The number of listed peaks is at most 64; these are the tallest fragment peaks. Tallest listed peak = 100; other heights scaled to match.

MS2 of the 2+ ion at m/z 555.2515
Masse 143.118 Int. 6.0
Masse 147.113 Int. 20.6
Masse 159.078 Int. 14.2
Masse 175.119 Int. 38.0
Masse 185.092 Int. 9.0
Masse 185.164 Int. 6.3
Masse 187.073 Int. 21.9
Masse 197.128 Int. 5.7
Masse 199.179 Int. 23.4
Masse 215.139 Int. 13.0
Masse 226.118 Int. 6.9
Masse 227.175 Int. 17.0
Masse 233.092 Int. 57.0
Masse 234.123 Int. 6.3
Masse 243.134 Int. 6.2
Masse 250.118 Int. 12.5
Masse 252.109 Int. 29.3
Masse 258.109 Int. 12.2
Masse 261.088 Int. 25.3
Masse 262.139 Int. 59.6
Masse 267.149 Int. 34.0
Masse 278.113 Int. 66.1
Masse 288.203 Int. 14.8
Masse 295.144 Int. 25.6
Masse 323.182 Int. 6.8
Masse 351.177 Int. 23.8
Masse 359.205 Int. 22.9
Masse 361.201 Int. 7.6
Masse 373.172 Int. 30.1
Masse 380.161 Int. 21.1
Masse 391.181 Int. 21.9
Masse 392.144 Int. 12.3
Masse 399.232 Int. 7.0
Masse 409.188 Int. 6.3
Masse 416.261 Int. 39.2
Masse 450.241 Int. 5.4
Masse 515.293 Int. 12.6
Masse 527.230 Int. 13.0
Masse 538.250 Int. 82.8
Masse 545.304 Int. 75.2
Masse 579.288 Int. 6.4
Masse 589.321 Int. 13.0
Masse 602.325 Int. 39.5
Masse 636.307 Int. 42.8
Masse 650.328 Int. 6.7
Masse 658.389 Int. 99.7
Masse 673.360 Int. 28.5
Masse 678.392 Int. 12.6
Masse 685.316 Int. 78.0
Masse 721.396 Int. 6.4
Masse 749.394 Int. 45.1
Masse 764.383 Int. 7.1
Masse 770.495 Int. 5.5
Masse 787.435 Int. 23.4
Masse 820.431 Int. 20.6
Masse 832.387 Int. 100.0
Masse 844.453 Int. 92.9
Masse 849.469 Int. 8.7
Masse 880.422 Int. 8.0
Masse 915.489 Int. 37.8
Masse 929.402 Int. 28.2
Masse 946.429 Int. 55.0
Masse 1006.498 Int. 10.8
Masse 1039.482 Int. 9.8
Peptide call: YNFFFEDK
Est. probability: 99%
Other contenders: none
Mods: none; Elemental formula: C55H68N10O15; Theoretical neutral mass: 1108.4866 Da; Bonds covered: 7 of 7; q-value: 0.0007; Neutral mass: 1108.488 Da
Interpreted peaks:
  832.387 y6
  538.250 y4
  685.316 y5
  278.113 b2
  262.139 y2
  946.429 y7
  373.172 y3-18
  929.402 y7-17
  261.088 b2-17
  391.181 y3
  147.113 y1
  250.118 a2
  392.144 internal FED
  409.188 internal NFF

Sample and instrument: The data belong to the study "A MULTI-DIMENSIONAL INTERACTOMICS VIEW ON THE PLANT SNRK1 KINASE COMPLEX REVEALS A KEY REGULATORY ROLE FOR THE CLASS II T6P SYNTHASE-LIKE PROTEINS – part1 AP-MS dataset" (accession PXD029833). Derived from Arabidopsis thaliana. The protease used was trypsin.